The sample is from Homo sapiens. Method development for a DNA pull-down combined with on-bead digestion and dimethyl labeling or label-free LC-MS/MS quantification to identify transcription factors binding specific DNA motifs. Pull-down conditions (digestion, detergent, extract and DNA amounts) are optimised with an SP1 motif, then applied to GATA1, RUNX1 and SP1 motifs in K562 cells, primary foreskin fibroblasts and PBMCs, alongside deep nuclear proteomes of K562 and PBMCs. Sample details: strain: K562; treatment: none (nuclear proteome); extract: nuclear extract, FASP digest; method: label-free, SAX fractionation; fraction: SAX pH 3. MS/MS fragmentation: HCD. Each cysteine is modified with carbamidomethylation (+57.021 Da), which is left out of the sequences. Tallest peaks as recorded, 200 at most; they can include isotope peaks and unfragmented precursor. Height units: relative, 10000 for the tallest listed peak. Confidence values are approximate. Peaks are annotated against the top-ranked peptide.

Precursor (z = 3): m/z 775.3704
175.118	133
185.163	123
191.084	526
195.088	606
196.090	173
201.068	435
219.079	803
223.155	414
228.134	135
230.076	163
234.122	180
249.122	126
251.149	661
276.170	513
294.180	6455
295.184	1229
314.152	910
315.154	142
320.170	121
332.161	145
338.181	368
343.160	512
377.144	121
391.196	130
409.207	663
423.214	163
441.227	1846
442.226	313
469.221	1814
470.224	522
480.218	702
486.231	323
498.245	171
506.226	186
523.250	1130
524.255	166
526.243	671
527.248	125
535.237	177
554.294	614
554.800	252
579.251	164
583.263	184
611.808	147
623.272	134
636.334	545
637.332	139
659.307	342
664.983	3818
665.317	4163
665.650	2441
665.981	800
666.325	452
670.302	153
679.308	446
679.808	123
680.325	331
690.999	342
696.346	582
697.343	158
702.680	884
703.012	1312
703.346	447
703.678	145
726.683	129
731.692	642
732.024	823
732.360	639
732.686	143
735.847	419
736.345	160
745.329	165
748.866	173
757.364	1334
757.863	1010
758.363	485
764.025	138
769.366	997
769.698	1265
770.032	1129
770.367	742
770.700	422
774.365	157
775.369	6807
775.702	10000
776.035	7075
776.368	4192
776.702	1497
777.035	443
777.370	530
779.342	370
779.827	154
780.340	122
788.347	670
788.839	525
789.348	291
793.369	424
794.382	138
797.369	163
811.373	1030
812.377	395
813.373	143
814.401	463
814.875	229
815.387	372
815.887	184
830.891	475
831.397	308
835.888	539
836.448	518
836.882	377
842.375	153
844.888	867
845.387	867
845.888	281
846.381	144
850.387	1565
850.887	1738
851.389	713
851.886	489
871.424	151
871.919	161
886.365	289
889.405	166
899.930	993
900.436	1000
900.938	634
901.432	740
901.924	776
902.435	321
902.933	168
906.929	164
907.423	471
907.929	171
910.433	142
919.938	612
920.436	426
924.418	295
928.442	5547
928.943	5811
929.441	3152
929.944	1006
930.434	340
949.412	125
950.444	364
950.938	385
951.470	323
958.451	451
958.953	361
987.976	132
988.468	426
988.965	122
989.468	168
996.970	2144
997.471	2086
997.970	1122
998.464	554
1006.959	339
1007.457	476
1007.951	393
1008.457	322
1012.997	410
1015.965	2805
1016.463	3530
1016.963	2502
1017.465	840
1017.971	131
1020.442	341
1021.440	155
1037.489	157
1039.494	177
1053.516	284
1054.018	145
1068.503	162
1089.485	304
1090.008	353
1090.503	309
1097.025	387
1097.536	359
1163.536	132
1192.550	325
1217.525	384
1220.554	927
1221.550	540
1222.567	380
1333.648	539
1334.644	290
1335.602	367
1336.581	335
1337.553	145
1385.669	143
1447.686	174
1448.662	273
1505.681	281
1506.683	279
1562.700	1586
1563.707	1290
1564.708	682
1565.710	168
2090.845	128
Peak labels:
294.180	y2
409.207	y3
523.250	y4
636.334	y5
836.448	y7
951.470	y8
554.294	y9(2+)
611.808	y10(2+)
1385.669	y11
757.364	y12(2+)
814.875	y13(2+)
871.424	y14(2+)
899.930	y15(2+)
928.442	y16(2+)
996.970	y17(2+)
664.983	y17(3+)
1053.516	y18(2+)
702.680	y18(3+)
1097.025	y19(2+)
731.692	y19(3+)
219.079	b2
332.161	b3
469.221	b4
526.243	b5
583.263	b6
696.346	b7
811.373	b8
1217.525	b11
788.347	b14(2+)
844.888	b15(2+)
958.451	b17(2+)
1015.965	b18(2+)
1089.485	b19(2+)
276.170	y2-H2O
391.196	y3-H2O
506.226	y4-NH3
919.938	y16-NH3(2+)
987.976	y17-H2O(2+)
988.468	y17-NH3(2+)
201.068	b2-H2O
314.152	b3-H2O
793.369	b8-H2O
779.342	b14-H2O(2+)
779.827	b14-NH3(2+)
835.888	b15-H2O(2+)
1006.959	b18-H2O(2+)
1007.457	b18-NH3(2+)
191.084	a2
441.227	a4
498.245	a5
769.366	precursor-H2O(3+)
775.369	precursor(3+)
195.088	int HG
223.155	int LH-CO
228.134	int IN
230.076	int ND
251.149	int LH
320.170	int SLH-H2O
338.181	int SLH
343.160	int IND
377.144	int NDF
196.090	int HG M+1
295.184	y2 M+1
315.154	b3-H2O M+1
470.224	b4 M+1
524.255	y4 M+1
527.248	b5 M+1
554.800	y9(2+) M+1
637.332	y5 M+1
665.317	y17(3+) M+1
665.650	y17(3+) M+2
665.981	y17(3+) M+3
697.343	b7 M+1
703.012	y18(3+) M+1
703.346	y18(3+) M+2
703.678	y18(3+) M+3
732.024	y19(3+) M+1
732.360	y19(3+) M+2
757.863	y12(2+) M+1
758.363	y12(2+) M+2
769.698	precursor-H2O(3+) M+1
770.032	precursor-H2O(3+) M+2
770.367	precursor-H2O(3+) M+3
775.702	precursor(3+) M+1
776.035	precursor(3+) M+2
776.368	precursor(3+) M+3
812.377	b8 M+1
813.373	b8 M+2
845.387	b15(2+) M+1
845.888	b15(2+) M+2
871.919	y14(2+) M+1
900.436	y15(2+) M+1
900.938	y15(2+) M+2
901.432	y15(2+) M+3
920.436	y16-NH3(2+) M+1
928.943	y16(2+) M+1
929.441	y16(2+) M+2
929.944	y16(2+) M+3
958.953	b17(2+) M+1
988.965	y17-NH3(2+) M+1
989.468	y17-NH3(2+) M+2
997.471	y17(2+) M+1
997.970	y17(2+) M+2
998.464	y17(2+) M+3
1007.951	b18-NH3(2+) M+1
1008.457	b18-NH3(2+) M+2
1016.463	b18(2+) M+1
1016.963	b18(2+) M+2
1017.465	b18(2+) M+3
1054.018	y18(2+) M+1
1097.536	y19(2+) M+1
Putative peptide: MSLHGGIDQYDRDSIINDFK
Certainty: 0.99
Mods: none; Formula: C100H154N28O34S; Precursor error: -0.4 ppm